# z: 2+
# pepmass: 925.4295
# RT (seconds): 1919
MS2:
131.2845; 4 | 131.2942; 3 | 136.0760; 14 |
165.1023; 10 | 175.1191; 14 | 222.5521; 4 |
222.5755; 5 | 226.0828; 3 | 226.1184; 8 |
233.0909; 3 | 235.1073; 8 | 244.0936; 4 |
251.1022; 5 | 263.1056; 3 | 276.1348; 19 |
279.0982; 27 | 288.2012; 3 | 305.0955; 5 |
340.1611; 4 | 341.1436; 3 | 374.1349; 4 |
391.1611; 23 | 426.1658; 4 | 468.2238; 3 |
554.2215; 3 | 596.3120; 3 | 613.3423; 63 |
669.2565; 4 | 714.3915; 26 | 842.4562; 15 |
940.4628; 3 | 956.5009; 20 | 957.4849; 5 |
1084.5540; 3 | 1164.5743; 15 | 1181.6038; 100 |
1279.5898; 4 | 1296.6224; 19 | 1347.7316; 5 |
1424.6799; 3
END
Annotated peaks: 175.1191: y1+ +R, 288.2012: y2+ +L, 613.3423: y5+ +PNN, 714.3915: y6+ +T, 842.4562: y7+ +Q, 956.5009: y8+ +N, 1084.5540: y9+ +Q, 1181.6038: y10+ +P, 1296.6224: y11+ +D, 1424.6799: y12+ +Q, 279.0982: b2+ +YD, 426.1658: b3+ +F, 554.2215: b4+ +Q, 669.2565: b5+ +D, 596.3120: y5-NH3+, 1164.5743: y10-NH3+, 1279.5898: y11-NH3+, 251.1022: a2+, 226.1184: int. PQ, 244.0936: int. QD, 276.1348: int. FQ, 340.1611: int. PQN, 341.1436: int. QDP, 391.1611: int. DFQ, 468.2238: int. PQNQ, 136.0760: Y immonium
Best hit: YDFQDPQNQTPNNLR - 0.99
Modifications: none | Formula: C79H116N24O28 | Calculated mass: 1848.8391 Da | Intensity explained: 86% | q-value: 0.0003 | From protein: Catechol dioxygenase (SMACR_00655, A0A8S8ZV27) | Protein positions: 169-183 | Species: Sordaria macrospora | Order not fixed by the main ion series: Y1-D2, P11-N13

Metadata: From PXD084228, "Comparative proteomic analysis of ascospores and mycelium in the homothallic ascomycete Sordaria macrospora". The sample derives from Sordaria macrospora. Conditions of this sample: genotype: wild type; medium: SWG medium. Digest: trypsin. How were the spectra acquired? On Q Exactive HF, using HCD.